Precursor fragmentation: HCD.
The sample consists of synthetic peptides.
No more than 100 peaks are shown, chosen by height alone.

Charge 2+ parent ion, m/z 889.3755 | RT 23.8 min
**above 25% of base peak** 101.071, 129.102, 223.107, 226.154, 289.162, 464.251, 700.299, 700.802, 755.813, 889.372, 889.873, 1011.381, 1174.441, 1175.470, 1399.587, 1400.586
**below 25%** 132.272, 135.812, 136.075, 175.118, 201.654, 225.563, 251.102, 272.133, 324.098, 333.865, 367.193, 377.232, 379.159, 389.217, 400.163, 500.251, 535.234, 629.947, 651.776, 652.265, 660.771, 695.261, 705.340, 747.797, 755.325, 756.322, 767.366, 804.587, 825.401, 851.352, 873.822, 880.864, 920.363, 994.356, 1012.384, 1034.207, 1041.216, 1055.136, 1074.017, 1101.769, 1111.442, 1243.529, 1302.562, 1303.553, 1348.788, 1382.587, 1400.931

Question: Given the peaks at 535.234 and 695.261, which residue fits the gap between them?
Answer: Difference 160.027, in line with cysteine (C) with carbamidomethylation (residue mass 160.031).

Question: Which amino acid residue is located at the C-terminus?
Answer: Arginine (R).

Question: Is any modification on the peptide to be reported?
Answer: Yes (carbamidomethylation on C7 and carbamidomethylation on C10).

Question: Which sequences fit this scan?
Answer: SYQPKYC[+57.0215]GVC[+57.0215]MDNR
Confidence in the match: very high, 99%

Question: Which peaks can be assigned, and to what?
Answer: Q immonium = 101.071 | Y immonium = 136.075 | y1 = 175.118 | a2 = 223.107 | int PK = 226.154 | b2 = 251.102 | y2-NH3 = 272.133 | y2 = 289.162 | b3 = 379.159 | int PKY = 389.217 | y4 = 535.234 | y10 2+ = 651.776 | y5 = 695.261 | y11 2+ = 700.299 | y11 2+ M+1 = 700.802 | int PKYC[+57.0215]GV = 705.340 | y12-H2O 2+ = 755.325 | y12-NH3 2+ = 755.813 | b6 = 767.366 | y7 = 851.352 | p-NH3 2+ = 880.864 | p 2+ = 889.372 | p 2+ M+1 = 889.873 | y8-NH3 = 994.356 | y8 = 1011.381 | y8 M+1 = 1012.384 | y9 = 1174.441 | b10 = 1243.529 | y10 = 1302.562 | y11-NH3 = 1382.587 | y11 = 1399.587 | y11 M+1 = 1400.586

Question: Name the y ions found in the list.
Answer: y1, y2, y4, y5, y7, y8, y9, y10 and y11.